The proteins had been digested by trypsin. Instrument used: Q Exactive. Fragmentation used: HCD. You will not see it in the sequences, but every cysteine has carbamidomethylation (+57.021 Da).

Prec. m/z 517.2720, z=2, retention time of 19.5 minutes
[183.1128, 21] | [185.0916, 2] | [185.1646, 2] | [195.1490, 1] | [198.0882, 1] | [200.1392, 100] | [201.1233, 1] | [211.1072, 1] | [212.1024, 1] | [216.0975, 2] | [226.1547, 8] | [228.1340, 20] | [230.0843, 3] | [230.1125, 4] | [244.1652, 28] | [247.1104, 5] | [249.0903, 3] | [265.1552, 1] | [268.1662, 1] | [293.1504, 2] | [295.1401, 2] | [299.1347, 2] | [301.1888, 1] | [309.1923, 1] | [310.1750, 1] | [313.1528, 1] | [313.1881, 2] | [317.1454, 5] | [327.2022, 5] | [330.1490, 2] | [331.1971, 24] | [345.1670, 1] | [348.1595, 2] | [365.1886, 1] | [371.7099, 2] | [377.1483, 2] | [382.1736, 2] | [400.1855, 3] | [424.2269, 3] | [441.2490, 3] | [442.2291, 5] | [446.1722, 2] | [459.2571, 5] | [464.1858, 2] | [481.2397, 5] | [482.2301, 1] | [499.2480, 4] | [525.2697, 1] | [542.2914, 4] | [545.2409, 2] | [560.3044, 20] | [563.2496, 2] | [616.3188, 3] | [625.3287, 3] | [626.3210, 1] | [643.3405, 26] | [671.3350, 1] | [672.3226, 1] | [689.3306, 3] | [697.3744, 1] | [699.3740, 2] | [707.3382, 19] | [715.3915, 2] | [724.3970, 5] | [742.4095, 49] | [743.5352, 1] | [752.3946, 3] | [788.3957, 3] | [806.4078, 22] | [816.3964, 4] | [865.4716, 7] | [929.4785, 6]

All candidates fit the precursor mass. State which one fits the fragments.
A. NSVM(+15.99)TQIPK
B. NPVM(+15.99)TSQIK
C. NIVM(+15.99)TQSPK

NIVM(+15.99)TQSPK, choice C.

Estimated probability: 99%
Assignments: internal SP 185.0916, internal QS-18 198.0882, a2 200.1392, b2-17 211.1072, internal TQ-18 212.1024, internal QS 216.0975, y2-18 226.1547, b2 228.1340, internal TQ 230.1125, y2 244.1652, internal VM(+15.99) 247.1104, internal M(+15.99)T 249.0903, internal QSP-18 295.1401, internal TQS-18 299.1347, b3-18 309.1923, b3-17 310.1750, internal QSP 313.1528, y3-18 313.1881, internal TQS 317.1454, b3 327.2022, internal VM(+15.99)T-18 330.1490, y3 331.1971, y6-18^2 345.1670, internal VM(+15.99)T 348.1595, internal M(+15.99)TQ 377.1483, y4-18 441.2490, y4-17 442.2291, y4 459.2571, y5-18 542.2914, y5 560.3044, y6-64 643.3405, y6-18 689.3306, y6 707.3382, y7-64 742.4095, y7-18 788.3957, y7 806.4078